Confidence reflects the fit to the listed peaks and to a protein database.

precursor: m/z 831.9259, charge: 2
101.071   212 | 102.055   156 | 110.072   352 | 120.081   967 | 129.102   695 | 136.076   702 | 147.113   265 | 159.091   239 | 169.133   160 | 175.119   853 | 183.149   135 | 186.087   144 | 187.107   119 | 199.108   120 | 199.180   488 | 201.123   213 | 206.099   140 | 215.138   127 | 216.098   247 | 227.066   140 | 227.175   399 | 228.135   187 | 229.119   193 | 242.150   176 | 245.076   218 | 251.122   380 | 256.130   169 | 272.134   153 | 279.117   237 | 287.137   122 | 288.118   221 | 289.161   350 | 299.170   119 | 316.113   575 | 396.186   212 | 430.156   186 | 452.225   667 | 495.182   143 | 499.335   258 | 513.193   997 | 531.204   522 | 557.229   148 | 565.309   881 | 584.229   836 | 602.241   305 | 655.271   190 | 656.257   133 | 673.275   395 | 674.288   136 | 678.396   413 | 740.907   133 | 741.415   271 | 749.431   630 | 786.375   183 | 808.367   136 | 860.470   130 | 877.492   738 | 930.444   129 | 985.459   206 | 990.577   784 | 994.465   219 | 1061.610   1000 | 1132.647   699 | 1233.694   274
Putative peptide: (+27.99)-TDANTAALQAILYNR (0.80); alternatively T(+27.99)DANTAALQAILYNR (0.10)
The peaks do not settle the modification site.
Neutral mass: 1661.837 Da
Ion assignments for the leading candidate: Imm-Q (101.07); a(1) (102.06); Imm-Y (136.08); y(1) (175.12); int AN (186.09); int IL-CO (199.18); int NT (216.10); b(2)-H2O (227.07); int IL (227.18); int LQ (242.15); b(2) (245.08); y(2)-NH3 (272.13); int ANT (287.14); a(3) (288.12); y(2) (289.16); b(3) (316.11); b(4) (430.16); y(3) (452.23); b(5)-H2O (513.19); b(5) (531.20); y(4) (565.31); b(6)-H2O (584.23); b(6) (602.24); b(7)-H2O (655.27); b(7)-NH3 (656.26); b(7) (673.28); y(5) (678.40); y(6) (749.43); y(7)-NH3 (860.47); y(7) (877.49); b(10) (985.46); y(8) (990.58); y(9) (1061.61); y(10) (1132.65); y(11) (1233.69)

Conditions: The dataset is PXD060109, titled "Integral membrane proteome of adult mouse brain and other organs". Sample: Mus musculus. Sample details: genotype: wild type; material: skeletal muscle; extract: integral membrane fraction (carbonate-extracted); time: adult. Proteolytic enzyme: trypsin.